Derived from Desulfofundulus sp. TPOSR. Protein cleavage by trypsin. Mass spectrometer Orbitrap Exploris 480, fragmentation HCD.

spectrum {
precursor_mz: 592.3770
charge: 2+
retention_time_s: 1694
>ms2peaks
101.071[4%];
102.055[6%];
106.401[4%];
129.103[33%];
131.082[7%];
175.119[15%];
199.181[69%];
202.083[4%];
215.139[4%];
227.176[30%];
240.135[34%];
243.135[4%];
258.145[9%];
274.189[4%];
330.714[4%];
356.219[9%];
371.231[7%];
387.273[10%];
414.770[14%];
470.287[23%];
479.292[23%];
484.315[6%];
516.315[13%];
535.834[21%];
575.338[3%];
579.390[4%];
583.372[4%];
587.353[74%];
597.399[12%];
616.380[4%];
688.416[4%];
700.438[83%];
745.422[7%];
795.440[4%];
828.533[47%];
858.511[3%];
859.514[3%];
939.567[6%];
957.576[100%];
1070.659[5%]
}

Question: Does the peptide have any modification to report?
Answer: No reportable modification.

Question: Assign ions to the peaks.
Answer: 175.119 = y_1, 274.189 = y_2, 387.273 = y_3, 516.315 = y_4, 587.353 = y_5, 700.438 = y_6, 828.533 = y_7, 414.770 = y_7++, 957.576 = y_8, 479.292 = y_8++, 1070.659 = y_9, 535.834 = y_9++, 227.176 = b_2, 356.219 = b_3, 484.315 = b_4, 597.399 = b_5, 939.567 = y_8-H2O, 470.287 = y_8-H2O++, 579.390 = b_5-H2O, 199.181 = a_2, 583.372 = parent-H2O++, 215.139 = int(IE-CO), 240.135 = int(EK-H2O), 243.135 = int(IE), 258.145 = int(EK), 371.231 = int(IEK), 102.055 = imm E

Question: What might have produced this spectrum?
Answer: LIEKIAELVR
Match confidence: 99%

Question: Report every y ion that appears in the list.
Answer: y1, y2, y3, y4, y5, y6, y7, y8 and y9.

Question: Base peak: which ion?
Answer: It is y_8 at m/z 957.576: the last 8 residues (EKIAELVR), charge 1+.

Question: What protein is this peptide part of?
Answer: DNA gyrase subunit A (gyrA, A0A6N7IVP4, Desulfofundulus thermobenzoicus), residues 272 to 281 (not unique: other genes encoding it, 1).